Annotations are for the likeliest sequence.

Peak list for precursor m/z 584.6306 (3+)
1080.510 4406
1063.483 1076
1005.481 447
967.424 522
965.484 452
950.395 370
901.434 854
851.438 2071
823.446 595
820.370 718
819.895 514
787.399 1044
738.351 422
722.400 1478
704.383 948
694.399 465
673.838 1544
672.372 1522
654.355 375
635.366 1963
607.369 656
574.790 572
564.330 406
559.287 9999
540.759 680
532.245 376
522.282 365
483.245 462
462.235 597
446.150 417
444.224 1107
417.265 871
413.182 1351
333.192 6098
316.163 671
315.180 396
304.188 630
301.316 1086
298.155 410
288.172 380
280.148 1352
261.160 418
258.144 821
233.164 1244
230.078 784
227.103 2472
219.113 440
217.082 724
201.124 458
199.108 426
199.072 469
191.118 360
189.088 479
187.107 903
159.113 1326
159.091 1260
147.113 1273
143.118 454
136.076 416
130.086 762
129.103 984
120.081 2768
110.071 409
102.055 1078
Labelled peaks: y(1) +K 147.113; y(2) +W 333.192; y(3) +E 462.235; y(4) +P 559.287; y(4)²⁺ 280.148; y(5) +L 672.372; y(6) +D 787.399; y(7) +N 901.434; y(13)²⁺ 819.895; b(2) +LF 261.160; b(3) +R 417.265; b(4) +F 564.330; b(5) +A 635.366; b(6) +S 722.400; b(7) +E 851.438; b(8) +N 965.484; b(8)²⁺ 483.245; b(9) +D 1080.510; b(9)²⁺ 540.759; y(1)-H2O 129.103; y(1)-NH3 130.086; y(2)-H2O 315.180; y(2)-NH3 316.163; y(3)-H2O 444.224; y(5)-H2O 654.355; b(6)-H2O 704.383; b(9)-NH3 1063.483; b(9)-NH3²⁺ 532.245; a(2) 233.164; a(5) 607.369; a(6) 694.399; a(7) 823.446; internal SE-CO 189.088; internal FA-CO 191.118; internal SE-H2O 199.072; internal PE-CO 199.108; internal SE 217.082; internal FA 219.113; internal PE 227.103; internal ND 230.078; internal PEW 413.182; internal SEND 446.150; internal FRFA 522.282; immonium E 102.055; immonium F 120.081; immonium W 159.091
Best candidate: LFRFASENDLPEWK
How sure: 0.99
Other possibilities: n/a
Modifications: none
Elemental formula: C82H118N20O23
Precursor error: +1.2 ppm
Intensity explained: 83%
Cleavages seen: 13 of 13
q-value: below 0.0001

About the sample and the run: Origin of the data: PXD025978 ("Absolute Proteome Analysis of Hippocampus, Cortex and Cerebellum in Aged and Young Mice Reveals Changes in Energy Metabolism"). The sample originates from Mus musculus. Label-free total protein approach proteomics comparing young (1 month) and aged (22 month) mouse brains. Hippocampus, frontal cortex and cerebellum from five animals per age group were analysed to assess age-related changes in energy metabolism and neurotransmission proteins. The sample: strain: C57BL/10J; extract: SDS lysate, MED FASP LysC and trypsin digest. The sample was digested using trypsin. Recorded with HCD fragmentation (instrument: Q Exactive HF).